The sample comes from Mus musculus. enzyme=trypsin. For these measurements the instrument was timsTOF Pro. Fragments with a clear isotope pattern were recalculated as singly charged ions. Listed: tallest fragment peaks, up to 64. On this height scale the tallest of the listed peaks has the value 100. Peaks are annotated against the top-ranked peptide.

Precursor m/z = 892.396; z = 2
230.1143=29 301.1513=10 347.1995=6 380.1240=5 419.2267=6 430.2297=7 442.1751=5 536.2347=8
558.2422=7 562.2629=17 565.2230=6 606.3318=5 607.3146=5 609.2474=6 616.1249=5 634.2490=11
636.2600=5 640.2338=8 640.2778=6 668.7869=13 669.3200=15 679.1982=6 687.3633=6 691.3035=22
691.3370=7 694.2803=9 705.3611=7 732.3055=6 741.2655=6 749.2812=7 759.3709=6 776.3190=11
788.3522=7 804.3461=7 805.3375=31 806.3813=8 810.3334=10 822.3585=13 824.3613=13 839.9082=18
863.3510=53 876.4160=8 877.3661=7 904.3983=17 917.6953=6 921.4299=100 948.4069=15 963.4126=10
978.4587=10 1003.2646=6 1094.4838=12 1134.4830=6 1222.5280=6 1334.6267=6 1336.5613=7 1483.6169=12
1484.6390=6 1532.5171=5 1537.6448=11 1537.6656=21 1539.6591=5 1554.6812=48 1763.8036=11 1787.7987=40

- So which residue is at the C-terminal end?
  It is asparagine (N).

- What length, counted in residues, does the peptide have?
  Peptide length = 17 residues.

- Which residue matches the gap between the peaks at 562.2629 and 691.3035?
  The separation is 129.0406, consistent with glutamate (E) at residue mass 129.0426.

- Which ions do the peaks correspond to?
  230.1143 = y2 +PN, 301.1513 = y3 +A, 562.2629 = y6 +GGF, 691.3035 = y7 +E, 863.3510 = y9 +GD, 536.2347 = b4, 822.3585 = b7 +ATN, 921.4299 = b8 +V, 978.4587 = b9 +G, 1222.5280 = b11 +DE, 640.2778 = b12++ +G, 1336.5613 = b13 +G, 668.7869 = b13++, 1483.6169 = b14 +F, 1554.6812 = b15 +A, 804.3461 = b7-H2O, 805.3375 = b7-NH3, 904.3983 = b8-NH3, 1537.6448 = b15-NH3

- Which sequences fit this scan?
  YGK[+72.0211]DATNVGDEGGFAPN 0.90